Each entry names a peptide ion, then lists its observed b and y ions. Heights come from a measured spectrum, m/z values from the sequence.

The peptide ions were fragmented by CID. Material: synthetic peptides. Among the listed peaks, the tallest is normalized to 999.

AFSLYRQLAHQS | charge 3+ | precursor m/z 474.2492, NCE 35
{219.113, 130} b2, {234.108, 10} y2,
{306.145, 30} b3, {369.700, 10} b6++,
{419.229, 30} b4, {420.228, 50} y7++,
{433.730, 60} b7++, {442.204, 80} y4,
{490.272, 20} b8++, {501.759, 649} y8++,
{555.289, 20} y5, {558.301, 100} y9++,
{594.320, 10} b10++, {601.817, 999} y10++,
{658.349, 20} b11++, {675.352, 40} y11++,
{683.347, 20} y6

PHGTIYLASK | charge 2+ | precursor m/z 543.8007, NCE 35
{234.145, 40} y2, {235.119, 430} b2,
{292.140, 40} b3, {305.182, 40} y3,
{393.188, 30} b4, {398.234, 10} y7++,
{418.266, 30} y4, {426.745, 30} y8++,
{470.748, 30} b9++, {495.274, 739} y9++,
{506.272, 30} b5, {581.329, 70} y5,
{669.336, 40} b6, {694.413, 60} y6,
{782.420, 60} b7, {795.461, 90} y7,
{852.483, 999} y8, {853.457, 390} b8,
{940.489, 80} b9, {989.541, 40} y9

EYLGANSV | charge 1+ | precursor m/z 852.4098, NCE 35
{293.113, 27} b2, {319.161, 67} y3,
{390.198, 40} y4, {406.197, 27} b3,
{447.220, 280} y5, {463.219, 27} b4,
{534.256, 440} b5, {560.304, 999} y6,
{648.299, 533} b6, {723.367, 13} y7,
{735.331, 853} b7

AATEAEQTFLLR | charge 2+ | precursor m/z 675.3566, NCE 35
{244.129, 47} b3, {288.203, 388} y2,
{373.172, 106} b4, {401.287, 658} y3,
{444.209, 153} b5, {453.756, 24} y7++,
{489.274, 12} y8++, {548.355, 764} y4,
{553.796, 59} y9++, {573.251, 200} b6,
{604.320, 999} y10++, {639.838, 35} y11++,
{649.403, 517} y5, {701.310, 212} b7,
{777.462, 611} y6, {802.358, 317} b8,
{906.504, 787} y7, {949.426, 294} b9,
{977.541, 740} y8, {1062.510, 329} b10,
{1106.584, 176} y9, {1175.594, 458} b11,
{1207.632, 47} y10

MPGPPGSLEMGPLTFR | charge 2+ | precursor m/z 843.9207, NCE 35
{322.187, 30} y2, {383.175, 10} b4,
{423.235, 40} y3, {537.249, 20} b6,
{624.281, 20} b7, {633.372, 100} y5,
{652.837, 110} y12++, {690.393, 260} y6,
{701.363, 999} y13++, {729.874, 839} y14++,
{737.365, 30} b8, {778.401, 609} y15++,
{821.434, 280} y7, {866.408, 50} b9,
{950.476, 240} y8, {997.448, 40} b10,
{1054.470, 20} b11, {1063.560, 150} y9,
{1150.593, 100} y10, {1151.522, 20} b12,
{1207.614, 110} y11, {1264.606, 30} b13,
{1304.667, 480} y12, {1365.654, 10} b14,
{1401.719, 80} y13, {1458.741, 170} y14,
{1512.723, 10} b15, {1555.794, 20} y15

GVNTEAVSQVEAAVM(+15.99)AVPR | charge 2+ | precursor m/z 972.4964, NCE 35
{272.172, 103} y2, {371.240, 86} y3,
{372.188, 34} b4, {442.277, 258} y4,
{480.253, 17} y9++, {501.230, 52} b5,
{529.787, 17} y10++, {572.267, 69} b6,
{589.313, 534} y5, {637.332, 52} y12++,
{671.336, 138} b7, {686.866, 34} y13++,
{688.381, 310} y6, {722.385, 52} y14++,
{758.368, 86} b8, {759.418, 258} y7,
{830.455, 241} y8, {886.427, 103} b9,
{894.451, 52} y17++, {943.986, 465} y18++,
{959.498, 379} y9, {985.495, 69} b10,
{1058.566, 293} y10, {1114.537, 86} b11,
{1185.575, 138} b12, {1186.625, 241} y11,
{1256.612, 258} b13, {1273.657, 448} y12,
{1355.680, 344} b14, {1372.725, 103} y13,
{1443.762, 86} y14, {1502.716, 69} b15,
{1572.805, 17} y15, {1573.753, 138} b16,
{1672.821, 999} b17, {1673.853, 448} y16,
{1769.874, 34} b18

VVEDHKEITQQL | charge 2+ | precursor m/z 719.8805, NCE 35
{260.160, 210} y2, {328.187, 40} b3,
{354.687, 20} b6++, {388.219, 60} y3,
{443.214, 110} b4, {489.267, 240} y4,
{498.777, 120} y8++, {526.275, 20} b9++,
{556.291, 200} y9++, {580.273, 260} b5,
{590.304, 270} b10++, {602.351, 80} y5,
{620.812, 509} y10++, {654.333, 719} b11++,
{670.346, 120} y11++, {708.367, 120} b6,
{731.393, 20} y6, {837.410, 170} b7,
{859.488, 310} y7, {950.494, 999} b8,
{996.547, 320} y8, {1051.542, 280} b9,
{1111.574, 160} y9, {1179.600, 709} b10,
{1240.617, 160} y10

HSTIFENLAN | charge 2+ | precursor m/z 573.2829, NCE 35
{204.098, 60} y2, {317.182, 30} y3,
{326.146, 10} b3, {415.196, 50} b7++,
{431.225, 120} y4, {439.230, 90} b4,
{471.738, 370} b8++, {507.256, 999} b9++,
{560.267, 70} y5, {586.298, 70} b5,
{707.336, 100} y6, {715.341, 190} b6,
{829.384, 110} b7, {942.468, 330} b8,
{1013.505, 679} b9

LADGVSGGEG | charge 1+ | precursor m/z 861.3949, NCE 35
{300.155, 20} b3, {357.177, 20} b4,
{406.157, 180} y5, {456.245, 180} b5,
{505.225, 30} y6, {543.277, 140} b6,
{562.247, 80} y7, {600.299, 150} b7,
{657.320, 170} b8, {677.274, 270} y8,
{748.311, 30} y9, {786.363, 999} b9

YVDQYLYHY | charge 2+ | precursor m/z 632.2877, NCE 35
{263.139, 230} b2, {319.140, 90} y2,
{378.166, 80} b3, {482.203, 200} y3,
{501.222, 30} y7++, {506.225, 60} b4,
{541.751, 200} b8++, {550.756, 10} y8++,
{595.287, 240} y4, {669.288, 100} b5,
{758.351, 220} y5, {782.372, 110} b6,
{886.409, 100} y6, {945.435, 60} b7,
{1001.436, 999} y7, {1082.494, 40} b8,
{1100.505, 50} y8

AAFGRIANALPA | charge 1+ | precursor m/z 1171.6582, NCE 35
{503.272, 160} b5, {556.309, 20} y6,
{616.357, 40} b6, {669.393, 20} y7,
{687.394, 70} b7, {801.437, 180} b8,
{825.494, 30} y8, {872.474, 300} b9,
{882.516, 70} y9, {985.558, 529} b10,
{1029.584, 70} y10, {1082.611, 130} b11,
{1100.621, 999} y11